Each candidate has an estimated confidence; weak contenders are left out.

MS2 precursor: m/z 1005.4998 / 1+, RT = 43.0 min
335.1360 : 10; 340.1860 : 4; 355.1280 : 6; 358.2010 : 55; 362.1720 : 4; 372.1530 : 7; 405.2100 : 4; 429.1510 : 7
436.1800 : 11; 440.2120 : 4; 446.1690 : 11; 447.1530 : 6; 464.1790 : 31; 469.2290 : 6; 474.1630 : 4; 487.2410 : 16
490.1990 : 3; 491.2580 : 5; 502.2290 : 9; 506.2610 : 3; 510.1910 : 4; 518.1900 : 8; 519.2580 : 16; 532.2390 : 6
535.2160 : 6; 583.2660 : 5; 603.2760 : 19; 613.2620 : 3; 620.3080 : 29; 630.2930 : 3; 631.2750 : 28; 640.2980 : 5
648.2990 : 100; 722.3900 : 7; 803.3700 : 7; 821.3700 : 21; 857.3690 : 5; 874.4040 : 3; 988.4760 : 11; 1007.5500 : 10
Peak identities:
* 335.1360 = int YGN
* 340.1860 = y3-18
* 358.2010 = y3
* 405.2100 = b4
* 464.1790 = int YGNE
* 469.2290 = y4-18
* 487.2410 = y4
* 491.2580 = a5
* 502.2290 = b5-17
* 519.2580 = b5
* 583.2660 = y5-18
* 620.3080 = a6
* 630.2930 = b6-18
* 631.2750 = b6-17
* 640.2980 = y6-18
* 648.2990 = b6
* 803.3700 = y7-18
* 821.3700 = y7
* 857.3690 = b8-17
* 874.4040 = b8
* 988.4760 = p-17
Candidates, best first:
  AIYGNEPEI - 99%
Mods: none; Elemental formula: C45H68N10O16; Matched intensity: 74%; Bond coverage: 5 of 8; Organism: Homo sapiens; Residues the ladder does not order: A1-I2, Y3-G4, P7-E8

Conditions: This sample is of Homo sapiens origin. Sample conditions: material: pancreatic islets; clinical group: non-diabetic donor; treatment: none (untreated); extract: HLA class I-bound peptides (W6/32 immunoprecipitation). No enzymatic digestion preceded the measurement of these peptides. Measurements were performed with timsTOF SCP as the instrument.